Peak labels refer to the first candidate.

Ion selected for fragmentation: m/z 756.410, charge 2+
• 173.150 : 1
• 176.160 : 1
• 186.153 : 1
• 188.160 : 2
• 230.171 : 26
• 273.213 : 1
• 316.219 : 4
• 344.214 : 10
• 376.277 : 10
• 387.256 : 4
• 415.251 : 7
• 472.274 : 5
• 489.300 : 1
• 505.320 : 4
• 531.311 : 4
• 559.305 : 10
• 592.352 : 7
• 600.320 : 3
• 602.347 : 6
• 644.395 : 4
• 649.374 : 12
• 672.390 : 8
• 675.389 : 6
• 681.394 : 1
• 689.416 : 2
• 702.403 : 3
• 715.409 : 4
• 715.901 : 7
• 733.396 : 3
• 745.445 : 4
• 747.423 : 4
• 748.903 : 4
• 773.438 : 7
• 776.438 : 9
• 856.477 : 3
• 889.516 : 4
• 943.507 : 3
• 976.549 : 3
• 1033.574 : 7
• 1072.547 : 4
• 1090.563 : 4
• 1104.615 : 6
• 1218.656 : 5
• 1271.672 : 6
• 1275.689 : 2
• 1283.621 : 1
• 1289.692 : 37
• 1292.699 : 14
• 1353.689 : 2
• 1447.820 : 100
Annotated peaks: 230.171 [tag ion]; 316.219 [a1]; 344.214 [b1]; 376.277 [y1]; 387.256 [a2]; 415.251 [b2]; 472.274 [b3]; 505.320 [y2]; 531.311 [a4]; 559.305 [b4]; 592.352 [y3]; 644.395 [a5]; 672.390 [b5]; 675.389 [y4-CH4SO]; 745.445 [a6]; 773.438 [b6]; 776.438 [y5-CH4SO]; 856.477 [b7-CH4SO]; 889.516 [y6-CH4SO]; 943.507 [b8-CH4SO]; 976.549 [y7-CH4SO]; 1033.574 [y8-CH4SO]; 1072.547 [b9-CH4SO]; 1104.615 [y9-CH4SO]
Peptide candidates:
#1 (+229.16)-NAGSLTM(+15.99)SEK(+229.16): 99%
PTMs: a TMT 6/10/11-plex tag on the N-terminus, oxidation on M7 and a TMT 6/10/11-plex tag on K10; Monoisotopic mass: 1510.8067 Da; Share of listed intensity explained: 41%; Bond coverage: 9 of 9; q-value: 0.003; Taxon: Mus musculus; Measured neutral mass: 1510.805 Da

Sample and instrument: The sample derives from Mus musculus. Experimental condition: strain: C57BL/6J background; material: liver; tmt channels: wild type and ob/ob mouse livers. Proteins were digested with trypsin. These spectra were measured on Orbitrap Fusion Lumos. Note that fragments of known charge are reported as if singly charged.